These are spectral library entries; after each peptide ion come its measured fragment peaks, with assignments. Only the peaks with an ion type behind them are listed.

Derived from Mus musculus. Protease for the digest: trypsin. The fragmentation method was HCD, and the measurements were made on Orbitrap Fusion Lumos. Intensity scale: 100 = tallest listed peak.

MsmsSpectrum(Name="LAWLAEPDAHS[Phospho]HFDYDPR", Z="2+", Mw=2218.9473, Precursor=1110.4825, data={157.133: (2, "a2"), 158.092: (2, "y1-17"), 159.091: (14, "Imm-W"), 175.119: (11, "y1"), 185.129: (2, "b2"), 254.162: (2, "y2-18"), 255.145: (4, "y2-17"), 258.124: (2, "internal AW"), 272.172: (100, "y2"), 300.171: (2, "internal WL"), 371.208: (14, "b3"), 442.245: (2, "internal AWLA"), 484.293: (2, "b4"), 500.250: (2, "internal WLAE"), 550.268: (3, "y4"), 949.407: (2, "y7"), 1018.437: (3, "y16(2+)"), 1061.487: (3, "prec-98(2+)"), 1086.531: (2, "b10-18"), 1104.545: (3, "b10"), 1155.512: (2, "y9-98"), 1173.555: (2, "b11-98"), 1226.540: (6, "y10-98"), 1438.618: (10, "y12-98"), 1638.693: (3, "y14-98"), 1850.816: (10, "b16-98")})
Chance of being right: 0.99